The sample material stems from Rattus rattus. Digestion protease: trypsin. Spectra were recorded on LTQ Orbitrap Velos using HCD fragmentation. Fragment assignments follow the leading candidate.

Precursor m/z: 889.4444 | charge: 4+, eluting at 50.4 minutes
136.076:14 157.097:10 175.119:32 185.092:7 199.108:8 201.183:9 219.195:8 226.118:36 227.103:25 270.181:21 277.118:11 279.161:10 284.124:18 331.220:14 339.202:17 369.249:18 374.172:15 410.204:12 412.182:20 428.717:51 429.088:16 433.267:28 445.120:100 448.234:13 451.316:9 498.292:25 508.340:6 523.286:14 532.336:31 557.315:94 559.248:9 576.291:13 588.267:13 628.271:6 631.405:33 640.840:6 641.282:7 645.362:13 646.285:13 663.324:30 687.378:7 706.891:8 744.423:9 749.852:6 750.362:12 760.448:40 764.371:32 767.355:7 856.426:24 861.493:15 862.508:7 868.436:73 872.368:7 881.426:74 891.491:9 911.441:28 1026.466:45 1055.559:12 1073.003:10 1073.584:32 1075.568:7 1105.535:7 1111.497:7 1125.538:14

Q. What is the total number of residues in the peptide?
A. The peptide is 28 residues long.

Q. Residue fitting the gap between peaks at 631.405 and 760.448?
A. The gap comes to 129.043. The residue that fits is glutamate (E), residue mass 129.043.

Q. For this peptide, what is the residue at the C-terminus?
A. Arginine (R)

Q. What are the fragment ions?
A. 175.119 is y1 +R; 448.234 is y3 +C(cam)L; 576.291 is y4 +Q; 663.324 is y5 +S; 764.371 is y6 +T; 911.441 is y7 +F; 1026.466 is y8 +D; 1125.538 is y9 +V; 749.852 is y12++ +PEF; 433.267 is b1 +(itraq8)-Q; 532.336 is b2 +V; 631.405 is b3 +V; 760.448 is b4 +E; 1073.584 is b7 +EPS; 374.172 is y6-NH3++; 1055.559 is b7-H2O; 284.124 is int(PAD); 339.202 is int(PQL); 410.204 is int(PSPQ); 412.182 is int(PADQ); 523.286 is int(PSPQL); 559.248 is int(PADQF); 588.267 is int(PEFVD); 646.285 is int(PADQFS)

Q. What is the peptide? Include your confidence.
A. (itraq8)-QVVEEPSPQLPADQFSPEFVDFTSQC(cam)LR
Conf.: 99%